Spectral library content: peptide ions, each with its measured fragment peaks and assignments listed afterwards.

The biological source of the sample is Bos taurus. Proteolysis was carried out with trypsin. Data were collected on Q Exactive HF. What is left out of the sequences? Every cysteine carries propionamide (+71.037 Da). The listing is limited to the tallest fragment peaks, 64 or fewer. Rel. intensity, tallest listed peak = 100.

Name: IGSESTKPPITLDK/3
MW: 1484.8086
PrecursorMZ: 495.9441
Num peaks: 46
110.07 7
120.08 16
129.10 68 y1-H2O
130.09 18 y1-NH3
131.08 12
136.08 19
143.12 22 a2
147.11 32 y1
157.13 9
171.08 9 internal-ST-H2O
171.11 25 b2
173.13 6
175.12 13
185.13 9
187.11 11
189.09 8 internal-ST
197.13 8
199.07 7 internal-SE-H2O
201.12 9
212.96 14
217.06 6
217.08 11 internal-SE
258.14 9 b3
262.14 16 y2
361.22 7
392.23 17 y7++
444.17 9
472.27 6
476.27 17 y4
486.27 35
531.32 14
532.33 15
550.32 14 y10++
619.30 6
658.36 20 y12++
658.86 28 y12++ 13C
661.37 13
677.87 10 y13-H2O++
686.42 14 y6
686.87 100 y13++
693.30 12
706.38 12
774.45 9
783.46 67 y7
911.56 9 y8
1183.90 8
Confidence: high

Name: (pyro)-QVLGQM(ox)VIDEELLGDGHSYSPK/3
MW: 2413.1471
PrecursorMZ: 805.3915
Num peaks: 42
171.11 15 internal-LG
175.12 17
183.11 25 a2
186.09 17 internal-GQ
199.18 22 internal-LL-CO
200.14 20
212.96 24
212.98 24
227.17 13 internal-LL
244.17 32 y2
296.19 13 a3
299.17 30 internal-LGQ
307.24 13
324.19 43 b3
331.20 24 y3
333.12 25 internal-GQM(ox)
374.12 15 internal-DEE
381.21 20 b4
471.30 12
509.27 17 b5
531.26 17
575.28 14
581.29 13 y5
600.29 15
656.31 26 b6
768.29 14
773.85 14 y14++
775.37 32 y7
830.38 16
830.91 16
935.48 15
939.51 15
947.42 100 y9
984.54 32
1016.53 37
1060.51 40 y10
1224.60 15
1362.65 13
1383.62 18
1546.70 20 y14
1659.72 15
1904.40 14
Confidence: high

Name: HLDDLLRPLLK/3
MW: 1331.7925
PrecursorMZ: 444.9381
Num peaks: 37
101.84 4
110.07 53 imm H
120.08 4
122.22 4
129.10 28 y1-H2O
130.09 31 y1-NH3
138.07 8
147.11 29 y1
149.05 11
167.06 6
175.12 4
223.16 19 a2
251.15 25 b2
258.87 4
303.56 11
341.02 14
356.19 4
359.03 100
426.80 5 y7++
429.09 8
432.24 7 b7++
480.77 6 b8++
481.20 9 b4
523.31 16
537.31 39 b9++
541.83 7 y9++
567.29 5
579.85 5
580.36 6
593.85 20 b10++
598.38 8 y10++
689.34 4
768.35 4
823.46 5
909.56 4
936.55 9
937.17 7
Confidence: high